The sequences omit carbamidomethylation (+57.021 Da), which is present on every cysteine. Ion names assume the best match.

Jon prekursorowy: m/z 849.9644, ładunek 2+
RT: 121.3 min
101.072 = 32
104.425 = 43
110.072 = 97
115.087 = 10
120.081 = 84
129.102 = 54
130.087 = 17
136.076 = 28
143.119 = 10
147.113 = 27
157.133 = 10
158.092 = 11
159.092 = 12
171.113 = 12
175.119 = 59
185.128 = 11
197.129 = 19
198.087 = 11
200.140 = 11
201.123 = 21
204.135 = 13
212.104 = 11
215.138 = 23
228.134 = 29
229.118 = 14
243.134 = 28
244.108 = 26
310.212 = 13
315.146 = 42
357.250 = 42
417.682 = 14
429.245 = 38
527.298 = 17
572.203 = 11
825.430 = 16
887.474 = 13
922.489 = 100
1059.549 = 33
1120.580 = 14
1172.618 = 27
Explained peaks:
- y9, 922.49
- H immonium, 110.07
- y1, 175.12
- b3, 315.15
- y10, 1059.55
- Q immonium, 101.07
- y11, 1172.62
- b2, 244.11
- b5, 527.30
- y8, 825.43
- W immonium, 159.09
- y1-NH3, 158.09
Interpretation: GWALVLHPHSLQGGAR
P(correct): 90%
Molecular formula: C77H119N25O19 | Calculated monoisotopic mass: 1697.9114 Da | Intensity explained: 43% | Bond coverage: 7 of 15 | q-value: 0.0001 | Organism: Bordetella bronchiseptica | Neutral mass: 1697.914 Da | Residues whose order the peaks leave open: G1-W2, L4-V5, H9-A15

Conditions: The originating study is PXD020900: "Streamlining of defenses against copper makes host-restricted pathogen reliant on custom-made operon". The sample was prepared from Bordetella bronchiseptica. Conditions of this sample: material: cells; medium: Stainer-Scholte medium. Cleavage enzyme: trypsin. The experiment used Q Exactive as its mass spectrometer.